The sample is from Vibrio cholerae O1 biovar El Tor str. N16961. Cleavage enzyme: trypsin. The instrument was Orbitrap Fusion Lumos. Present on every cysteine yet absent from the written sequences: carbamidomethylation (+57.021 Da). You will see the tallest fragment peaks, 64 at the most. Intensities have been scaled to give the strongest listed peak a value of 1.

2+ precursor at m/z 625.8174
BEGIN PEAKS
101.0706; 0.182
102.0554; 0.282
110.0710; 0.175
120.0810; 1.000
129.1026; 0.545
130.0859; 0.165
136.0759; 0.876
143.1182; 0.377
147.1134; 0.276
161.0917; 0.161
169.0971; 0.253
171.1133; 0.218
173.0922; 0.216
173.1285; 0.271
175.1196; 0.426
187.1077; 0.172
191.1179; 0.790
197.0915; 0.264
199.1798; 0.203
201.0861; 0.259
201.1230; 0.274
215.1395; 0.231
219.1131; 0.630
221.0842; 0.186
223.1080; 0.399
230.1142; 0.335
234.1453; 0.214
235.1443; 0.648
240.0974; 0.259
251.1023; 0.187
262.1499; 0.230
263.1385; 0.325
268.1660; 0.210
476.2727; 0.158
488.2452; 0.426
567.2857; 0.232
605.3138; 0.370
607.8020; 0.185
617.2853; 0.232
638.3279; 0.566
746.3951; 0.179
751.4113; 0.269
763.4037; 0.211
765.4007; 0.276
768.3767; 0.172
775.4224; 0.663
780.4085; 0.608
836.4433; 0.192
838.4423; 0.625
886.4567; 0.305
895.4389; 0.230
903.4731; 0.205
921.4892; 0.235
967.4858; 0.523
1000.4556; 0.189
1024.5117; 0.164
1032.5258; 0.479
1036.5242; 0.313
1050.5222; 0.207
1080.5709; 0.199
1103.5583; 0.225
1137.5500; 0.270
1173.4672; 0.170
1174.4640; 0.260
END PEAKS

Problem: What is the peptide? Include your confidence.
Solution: ISESAEQLAFR - fairly high, 90%

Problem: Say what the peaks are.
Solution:
- Q immonium, 101.0706
- E immonium, 102.0554
- F immonium, 120.0810
- a2+, 173.1285
- y1+, 175.1196
- b2+, 201.1230
- b6+, 617.2853
- y6-NH3+, 746.3951
- y6+, 763.4037
- y8-H2O+, 903.4731
- y8+, 921.4892
- y9-H2O+, 1032.5258
- y9+, 1050.5222
- y10+, 1137.5500

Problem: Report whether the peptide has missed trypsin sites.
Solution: No missed cleavages.

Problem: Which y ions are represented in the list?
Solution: y1, y6, y8, y9 and y10.

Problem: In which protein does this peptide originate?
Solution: histidine kinase (VC_A0238, Q9KMT2), residues 356 to 366.

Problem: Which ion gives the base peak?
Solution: The identity of the m/z 120.0810 peak is F immonium: the immonium ion of phenylalanine.